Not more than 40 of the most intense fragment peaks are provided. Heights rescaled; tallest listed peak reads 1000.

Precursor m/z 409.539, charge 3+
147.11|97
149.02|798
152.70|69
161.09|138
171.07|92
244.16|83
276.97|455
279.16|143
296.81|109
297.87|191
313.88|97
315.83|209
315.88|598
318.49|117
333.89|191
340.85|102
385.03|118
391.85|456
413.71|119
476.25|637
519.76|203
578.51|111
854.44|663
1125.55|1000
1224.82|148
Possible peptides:
  TSSPHKEESPK 99%
Modifications: none
Bonds covered: 6 of 10
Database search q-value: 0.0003
Protein match: Poly(A) polymerase alpha (PAPOLA, P51003)
Residues: 652-662
Taxon: Homo sapiens
Observed mass: 1225.595 Da
Order not fixed by the main ion series: H5-S9
Explained peaks: y10 at 1125.55, y7 at 854.44, y8²⁺ at 476.25, y9²⁺ at 519.76, a2 at 161.09, y1 at 147.11, b2-H2O at 171.07, y2 at 244.16

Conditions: The material is from Homo sapiens. The study develops a BioID proximity-labelling design for endogenous p53 in which a T2A-BirA* module is knocked into the TP53 locus and a base editor converts T2A cleavage into a p53-BirA* fusion, giving isogenic control and bait populations. Endogenous-design samples are compared with forced overexpression of p53-BirA* and parental controls by label-free quantification after doxorubicin treatment, in biological triplicate. Experimental condition: strain: HCT116; material: cells; treatment: doxorubicin and biotin; dose: doxorubicin 1 µM; biotin 50 µM; time: 24 h; medium: McCoy's 5A with dialyzed FBS; extract: streptavidin enrichment of biotinylated proteins. Proteins were cut into peptides with trypsin. MS instrument: Q Exactive. Fragments with a clear isotope pattern were recalculated as singly charged ions.